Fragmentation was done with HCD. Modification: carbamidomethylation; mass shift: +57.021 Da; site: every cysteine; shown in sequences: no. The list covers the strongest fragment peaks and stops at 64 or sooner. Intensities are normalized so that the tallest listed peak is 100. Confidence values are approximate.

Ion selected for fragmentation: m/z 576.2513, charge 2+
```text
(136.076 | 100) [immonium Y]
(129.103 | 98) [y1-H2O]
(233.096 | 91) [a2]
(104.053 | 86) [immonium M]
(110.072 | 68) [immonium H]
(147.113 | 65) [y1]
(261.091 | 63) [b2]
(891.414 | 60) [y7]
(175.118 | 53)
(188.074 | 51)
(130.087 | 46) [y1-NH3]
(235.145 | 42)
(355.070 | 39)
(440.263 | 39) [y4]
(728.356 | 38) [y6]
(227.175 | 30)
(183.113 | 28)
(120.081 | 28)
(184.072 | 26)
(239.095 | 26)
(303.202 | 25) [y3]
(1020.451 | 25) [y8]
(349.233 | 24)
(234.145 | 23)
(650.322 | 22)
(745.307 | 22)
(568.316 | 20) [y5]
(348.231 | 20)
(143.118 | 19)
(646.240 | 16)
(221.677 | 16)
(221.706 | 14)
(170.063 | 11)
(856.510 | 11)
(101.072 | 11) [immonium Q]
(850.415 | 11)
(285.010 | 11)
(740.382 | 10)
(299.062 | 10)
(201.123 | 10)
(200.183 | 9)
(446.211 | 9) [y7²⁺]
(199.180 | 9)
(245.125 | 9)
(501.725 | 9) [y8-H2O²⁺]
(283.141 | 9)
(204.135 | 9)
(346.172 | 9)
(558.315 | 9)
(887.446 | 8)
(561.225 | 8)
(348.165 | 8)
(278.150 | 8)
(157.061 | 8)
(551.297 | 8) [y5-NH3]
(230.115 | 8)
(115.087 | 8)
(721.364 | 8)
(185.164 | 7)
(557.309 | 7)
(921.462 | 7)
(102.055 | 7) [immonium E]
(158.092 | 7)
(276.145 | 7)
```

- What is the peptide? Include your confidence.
  MEYCQHGVK
Estimated confidence: high

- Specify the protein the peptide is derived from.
  Cytosolic 10-formyltetrahydrofolate dehydrogenase (ALDH1L1, O75891), residues 759 to 767.

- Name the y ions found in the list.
  y1, y3, y4, y5, y6, y7 and y8.

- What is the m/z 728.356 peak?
  Assignment for m/z 728.356: y6, i.e. the last 6 residues (CQHGVK), charge 1+.